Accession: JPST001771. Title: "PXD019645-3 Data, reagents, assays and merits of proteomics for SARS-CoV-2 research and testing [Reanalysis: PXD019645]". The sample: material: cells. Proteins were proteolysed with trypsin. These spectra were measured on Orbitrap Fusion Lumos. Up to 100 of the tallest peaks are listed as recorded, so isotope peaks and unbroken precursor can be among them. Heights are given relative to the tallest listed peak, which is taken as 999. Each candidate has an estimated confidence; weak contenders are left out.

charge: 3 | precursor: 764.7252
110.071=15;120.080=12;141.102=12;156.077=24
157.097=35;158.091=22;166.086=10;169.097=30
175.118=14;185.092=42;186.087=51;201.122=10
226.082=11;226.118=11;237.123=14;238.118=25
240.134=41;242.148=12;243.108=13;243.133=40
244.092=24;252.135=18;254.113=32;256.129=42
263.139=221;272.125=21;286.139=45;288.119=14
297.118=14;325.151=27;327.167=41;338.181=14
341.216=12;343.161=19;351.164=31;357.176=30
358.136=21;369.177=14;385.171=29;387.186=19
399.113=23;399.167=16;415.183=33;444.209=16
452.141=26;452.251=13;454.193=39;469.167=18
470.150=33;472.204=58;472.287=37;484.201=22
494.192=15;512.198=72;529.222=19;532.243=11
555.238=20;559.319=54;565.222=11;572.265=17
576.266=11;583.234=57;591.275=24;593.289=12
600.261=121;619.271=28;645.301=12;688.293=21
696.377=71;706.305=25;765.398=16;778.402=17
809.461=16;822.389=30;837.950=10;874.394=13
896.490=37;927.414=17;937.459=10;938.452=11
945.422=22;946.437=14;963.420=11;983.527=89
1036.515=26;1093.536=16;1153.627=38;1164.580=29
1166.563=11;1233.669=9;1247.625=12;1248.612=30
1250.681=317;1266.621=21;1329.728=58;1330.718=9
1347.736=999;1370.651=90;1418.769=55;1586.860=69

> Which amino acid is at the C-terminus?
Arginine (R).

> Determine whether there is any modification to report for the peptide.
None to report.

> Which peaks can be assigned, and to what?
y1 (175.118), y4 (472.287), y5 (559.319), y6 (696.377), y7 (809.461), y8 (896.490), y9 (983.527), y11 (1153.627), y12 (1250.681), y13 (1347.736), y14 (1418.769), y16 (1586.860), b2 (185.092), b3 (272.125), b4 (343.161), b5 (472.204), b6 (619.271), b7 (706.305), b9 (874.394), b10 (945.422), y1-NH3 (158.091), y13-H2O (1329.728), b3-H2O (254.113), b4-H2O (325.151), b5-H2O (454.193), b7-H2O (688.293), b10-H2O (927.414), a2 (157.097), a5 (444.209), a6 (591.275), int PA-CO (141.102), int PA (169.097), int IS (201.122), int PSA-H2O (238.118), int PAA (240.134), int PPG (252.135), int PSA (256.129), int SAE (288.119), int SPAA (327.167), int SIH (338.181), int PSAE (385.171), int PPGIS (452.251), immonium H (110.071), immonium F (120.080)

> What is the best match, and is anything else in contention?
SPSAEFSPAAPPGISSIHSPSLR (99%)

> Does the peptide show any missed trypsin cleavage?
No missed cleavages.

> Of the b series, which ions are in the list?
b2, b3, b4, b5, b6, b7, b9 and b10.

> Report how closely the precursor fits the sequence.
That is an error of -0.4 ppm, since the calculated m/z is 764.7255.